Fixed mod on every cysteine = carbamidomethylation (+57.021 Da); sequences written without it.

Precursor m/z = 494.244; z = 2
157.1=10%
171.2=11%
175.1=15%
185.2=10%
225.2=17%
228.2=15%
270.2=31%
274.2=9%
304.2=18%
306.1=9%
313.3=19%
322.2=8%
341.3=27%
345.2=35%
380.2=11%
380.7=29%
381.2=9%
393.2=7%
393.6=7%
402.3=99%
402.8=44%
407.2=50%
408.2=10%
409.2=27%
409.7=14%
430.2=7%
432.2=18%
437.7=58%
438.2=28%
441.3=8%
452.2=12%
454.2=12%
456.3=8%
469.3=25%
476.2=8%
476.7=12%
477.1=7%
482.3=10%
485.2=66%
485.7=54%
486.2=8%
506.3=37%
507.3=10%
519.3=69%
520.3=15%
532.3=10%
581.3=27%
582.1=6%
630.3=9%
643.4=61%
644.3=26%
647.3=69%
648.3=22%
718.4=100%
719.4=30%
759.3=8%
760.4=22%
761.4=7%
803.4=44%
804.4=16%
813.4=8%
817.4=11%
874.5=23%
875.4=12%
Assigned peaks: a2 or y1-H2O 157.1; y1 175.1; b2 185.2; y2 306.1; y5^2+ 322.2; b3 345.2; y6-H2O^2+ 393.2; y6^2+ 402.3; y3 407.2; y3 13C 408.2; y7^2+ 437.7; a4 454.2; b4 482.3; prec-H2O^2+ 485.2; y4 506.3; y4 13C 507.3; b5 581.3; y5 643.4; y5 13C 644.3; y6 803.4; y6 13C 804.4; b7 813.4; y7 874.5; y7 13C 875.4
Matches:
1. IACHVTMR (confidence 99%)
Molecular formula: C40H70N14O11S2; Explained intensity: 43%; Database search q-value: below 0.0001; Precursor neutral mass: 986.473 Da

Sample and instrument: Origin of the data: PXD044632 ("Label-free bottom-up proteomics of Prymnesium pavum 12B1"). The biological source of the sample is Prymnesium parvum. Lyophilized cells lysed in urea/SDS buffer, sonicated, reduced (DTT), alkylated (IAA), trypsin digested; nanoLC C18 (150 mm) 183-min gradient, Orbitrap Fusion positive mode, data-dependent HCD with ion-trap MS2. The sample: strain: 12B1; material: lyophilized cell pellet; extract: tryptic peptides (urea/SDS lysate). Digestion was done with trypsin. Instrument = Orbitrap Fusion; fragmentation = CID. Fragment tolerance: 0.5 m/z.